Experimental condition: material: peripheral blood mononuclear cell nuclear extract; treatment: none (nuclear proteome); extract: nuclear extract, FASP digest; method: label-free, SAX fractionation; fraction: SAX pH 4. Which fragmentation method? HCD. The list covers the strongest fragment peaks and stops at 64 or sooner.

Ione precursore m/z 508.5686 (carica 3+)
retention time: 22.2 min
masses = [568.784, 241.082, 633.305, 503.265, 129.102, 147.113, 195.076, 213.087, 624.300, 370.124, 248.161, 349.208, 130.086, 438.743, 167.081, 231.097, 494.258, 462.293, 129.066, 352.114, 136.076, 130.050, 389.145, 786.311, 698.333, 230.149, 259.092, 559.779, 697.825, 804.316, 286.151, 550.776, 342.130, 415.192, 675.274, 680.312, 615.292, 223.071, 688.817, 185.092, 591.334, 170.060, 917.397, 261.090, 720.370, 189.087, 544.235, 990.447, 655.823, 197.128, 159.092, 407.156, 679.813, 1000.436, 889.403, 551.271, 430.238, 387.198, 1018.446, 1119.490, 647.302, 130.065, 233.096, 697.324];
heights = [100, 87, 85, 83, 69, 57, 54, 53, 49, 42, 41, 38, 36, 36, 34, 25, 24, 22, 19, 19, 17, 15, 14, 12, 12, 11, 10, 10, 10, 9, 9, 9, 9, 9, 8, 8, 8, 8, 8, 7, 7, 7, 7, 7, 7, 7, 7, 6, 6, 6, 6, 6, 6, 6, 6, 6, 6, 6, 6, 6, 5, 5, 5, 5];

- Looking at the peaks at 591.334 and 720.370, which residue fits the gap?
  The residue matching the gap of 129.036 is glutamate (E), residue mass 129.043.

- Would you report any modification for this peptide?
  Negative.

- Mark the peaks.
  147.113 (y1 +K) | 248.161 (y2 +T) | 349.208 (y3 +T) | 462.293 (y4 +I) | 591.334 (y5 +E) | 720.370 (y6 +E) | 438.743 (y7++ +R) | 503.265 (y8++ +E) | 568.784 (y9++ +M) | 633.305 (y10++ +E) | 697.825 (y11++ +E) | 259.092 (b2 +EE) | 804.316 (b6) | 129.102 (y1-H2O) | 130.086 (y1-NH3) | 230.149 (y2-H2O) | 494.258 (y8-H2O++) | 559.779 (y9-H2O++) | 624.300 (y10-H2O++) | 688.817 (y11-H2O++) | 241.082 (b2-H2O) | 370.124 (b3-H2O) | 786.311 (b6-H2O) | 231.097 (a2) | 233.096 (internal EM-CO) | 261.090 (internal EM) | 286.151 (internal ER) | 415.192 (internal ERE) | 544.235 (internal EREE) | 698.333 (y11++ iso1)

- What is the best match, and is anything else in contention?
  1. EEEMEREEITTK [0.99]

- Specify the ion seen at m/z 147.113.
  The identity of the m/z 147.113 peak is y1: the last residue (K), charge 1+.

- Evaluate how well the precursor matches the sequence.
  Referenced to the computed m/z of 508.5680, the error is +1.2 ppm.

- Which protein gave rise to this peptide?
  Protein FAM50A (FAM50A, Q14320), residues 141 to 152.

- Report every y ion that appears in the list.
  y1, y2, y3, y4, y5, y6, y7, y8, y9, y10 and y11.